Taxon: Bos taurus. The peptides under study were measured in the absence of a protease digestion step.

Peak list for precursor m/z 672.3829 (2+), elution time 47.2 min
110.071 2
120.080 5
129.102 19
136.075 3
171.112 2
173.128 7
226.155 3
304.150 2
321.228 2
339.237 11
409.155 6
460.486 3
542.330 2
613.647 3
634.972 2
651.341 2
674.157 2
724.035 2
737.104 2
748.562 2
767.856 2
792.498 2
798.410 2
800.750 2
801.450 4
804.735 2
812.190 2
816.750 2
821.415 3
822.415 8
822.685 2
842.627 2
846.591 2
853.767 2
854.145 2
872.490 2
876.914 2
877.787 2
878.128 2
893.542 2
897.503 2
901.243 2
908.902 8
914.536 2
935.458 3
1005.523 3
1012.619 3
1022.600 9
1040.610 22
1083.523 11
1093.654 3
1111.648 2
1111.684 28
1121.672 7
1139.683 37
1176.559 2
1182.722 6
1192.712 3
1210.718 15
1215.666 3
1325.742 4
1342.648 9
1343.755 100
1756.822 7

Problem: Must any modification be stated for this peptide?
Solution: Nope.

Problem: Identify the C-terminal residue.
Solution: Aspartate (D)

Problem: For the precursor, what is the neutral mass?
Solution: The expression (m/z − 1.00728) × 2 evaluates to 1342.751 Da.

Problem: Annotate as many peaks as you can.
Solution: 304.15 = y3, 1005.52 = y9, 1215.67 = y11, 226.16 = b2, 339.24 = b3, 792.50 = b7, 893.54 = b8, 1040.61 = b9, 1139.68 = b10, 1210.72 = b11, 321.23 = b3-H2O, 1022.60 = b9-H2O, 1121.67 = b10-H2O, 1192.71 = b11-H2O, 1012.62 = a9, 1111.68 = a10, 1182.72 = a11, 1343.76 = p, 120.08 = imm(F)

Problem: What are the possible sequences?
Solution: KPLPKDLTFVAD
P(correct): 0.99

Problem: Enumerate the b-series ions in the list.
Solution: b2, b3, b7, b8, b9, b10 and b11.